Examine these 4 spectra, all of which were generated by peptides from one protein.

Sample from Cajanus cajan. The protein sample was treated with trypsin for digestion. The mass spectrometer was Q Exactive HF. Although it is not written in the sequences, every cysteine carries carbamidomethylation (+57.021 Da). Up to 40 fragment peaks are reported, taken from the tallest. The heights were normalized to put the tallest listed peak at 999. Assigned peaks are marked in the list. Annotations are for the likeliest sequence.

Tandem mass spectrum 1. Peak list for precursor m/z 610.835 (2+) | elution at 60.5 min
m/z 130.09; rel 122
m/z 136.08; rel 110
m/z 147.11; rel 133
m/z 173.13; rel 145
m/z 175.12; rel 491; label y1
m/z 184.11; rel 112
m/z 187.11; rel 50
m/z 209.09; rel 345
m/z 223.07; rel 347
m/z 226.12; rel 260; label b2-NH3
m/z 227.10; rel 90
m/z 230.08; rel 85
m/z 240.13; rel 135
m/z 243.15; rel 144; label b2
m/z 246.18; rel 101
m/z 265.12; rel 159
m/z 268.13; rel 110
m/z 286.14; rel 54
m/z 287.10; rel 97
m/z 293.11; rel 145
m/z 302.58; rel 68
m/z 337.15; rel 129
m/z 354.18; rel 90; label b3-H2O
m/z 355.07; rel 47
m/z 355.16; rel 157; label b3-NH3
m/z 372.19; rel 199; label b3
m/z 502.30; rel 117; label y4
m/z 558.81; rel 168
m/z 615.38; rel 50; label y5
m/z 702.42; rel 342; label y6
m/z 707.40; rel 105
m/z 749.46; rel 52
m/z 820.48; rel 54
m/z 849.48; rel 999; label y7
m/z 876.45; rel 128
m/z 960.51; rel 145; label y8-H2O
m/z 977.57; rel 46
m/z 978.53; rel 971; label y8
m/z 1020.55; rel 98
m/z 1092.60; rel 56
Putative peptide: NKEFSILVDR (prob. 0.99)

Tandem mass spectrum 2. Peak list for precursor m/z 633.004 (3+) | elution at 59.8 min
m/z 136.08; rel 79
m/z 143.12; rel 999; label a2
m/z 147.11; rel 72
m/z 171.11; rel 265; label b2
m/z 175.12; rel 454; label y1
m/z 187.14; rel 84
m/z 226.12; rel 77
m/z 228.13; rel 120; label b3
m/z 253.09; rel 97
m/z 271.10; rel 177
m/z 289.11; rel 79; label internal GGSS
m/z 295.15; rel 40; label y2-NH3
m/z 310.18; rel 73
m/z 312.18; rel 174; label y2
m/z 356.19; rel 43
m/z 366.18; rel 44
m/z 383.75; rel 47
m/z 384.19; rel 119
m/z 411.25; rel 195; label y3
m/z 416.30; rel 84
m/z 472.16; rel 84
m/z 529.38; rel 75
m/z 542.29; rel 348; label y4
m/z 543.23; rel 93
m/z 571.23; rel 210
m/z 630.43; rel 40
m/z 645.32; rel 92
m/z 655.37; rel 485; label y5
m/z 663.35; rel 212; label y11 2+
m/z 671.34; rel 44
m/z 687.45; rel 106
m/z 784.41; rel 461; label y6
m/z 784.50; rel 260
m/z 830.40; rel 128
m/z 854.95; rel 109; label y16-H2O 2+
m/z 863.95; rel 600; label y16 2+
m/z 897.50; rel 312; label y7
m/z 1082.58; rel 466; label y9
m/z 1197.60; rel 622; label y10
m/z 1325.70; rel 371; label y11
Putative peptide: AVGGSSIKDGQLELMVHR (prob. 0.99)
Probable co-eluting peptide: SCSHVPLFVENKDNDPGTIIKR, charge 4, m/z 632.33; its peaks: 416.30 y3 | 472.16 b4 | 529.38 y4 | 571.23 b5 | 630.43 y5 | 687.45 y6 | 784.50 y7

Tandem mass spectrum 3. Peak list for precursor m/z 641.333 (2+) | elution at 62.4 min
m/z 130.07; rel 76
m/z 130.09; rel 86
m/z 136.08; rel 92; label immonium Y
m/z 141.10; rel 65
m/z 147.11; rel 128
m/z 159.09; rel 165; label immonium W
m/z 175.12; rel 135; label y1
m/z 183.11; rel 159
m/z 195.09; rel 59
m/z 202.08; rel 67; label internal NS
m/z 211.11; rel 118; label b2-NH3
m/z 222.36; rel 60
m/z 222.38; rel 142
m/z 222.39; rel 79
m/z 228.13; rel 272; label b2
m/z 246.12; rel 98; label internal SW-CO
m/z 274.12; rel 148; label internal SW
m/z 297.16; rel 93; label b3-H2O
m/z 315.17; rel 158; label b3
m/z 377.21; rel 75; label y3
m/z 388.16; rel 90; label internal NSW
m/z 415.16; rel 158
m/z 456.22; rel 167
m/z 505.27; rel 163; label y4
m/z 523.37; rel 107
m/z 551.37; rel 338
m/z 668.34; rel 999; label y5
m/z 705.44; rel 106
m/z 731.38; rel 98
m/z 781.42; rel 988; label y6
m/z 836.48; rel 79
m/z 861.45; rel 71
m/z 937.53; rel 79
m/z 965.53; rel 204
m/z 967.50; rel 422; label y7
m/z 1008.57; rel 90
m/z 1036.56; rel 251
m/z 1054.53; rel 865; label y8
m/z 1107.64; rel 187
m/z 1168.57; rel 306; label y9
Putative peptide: INSWIYQTTR (prob. 0.99)
Probable co-eluting peptide: RAPLIPGMEAVK, charge 2, m/z 641.37; its peaks: 147.11 y1 | 551.37 b5 | 705.44 b7 | 731.38 y7 | 836.48 b8 | 965.53 b9 | 1036.56 b10

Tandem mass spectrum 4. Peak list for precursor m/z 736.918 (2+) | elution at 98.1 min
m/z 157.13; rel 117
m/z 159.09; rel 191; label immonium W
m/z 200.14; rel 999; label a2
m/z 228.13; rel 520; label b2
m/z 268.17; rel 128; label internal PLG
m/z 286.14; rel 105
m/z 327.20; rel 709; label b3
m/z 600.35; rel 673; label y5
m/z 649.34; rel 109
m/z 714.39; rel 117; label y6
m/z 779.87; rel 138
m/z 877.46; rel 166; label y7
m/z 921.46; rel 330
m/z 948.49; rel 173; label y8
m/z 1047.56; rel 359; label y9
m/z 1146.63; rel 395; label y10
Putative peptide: NLVVVAYNPLGWK (prob. 0.99)

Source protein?
Alpha-mannosidase (KK1_041802, A0A151R392).

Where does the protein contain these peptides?
NLVVVAYNPLGWK (502-514), INSWIYQTTR (704-713), NKEFSILVDR (799-808), AVGGSSIKDGQLELMVHR (809-826).

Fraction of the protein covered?
51 out of 1026 residues (5%).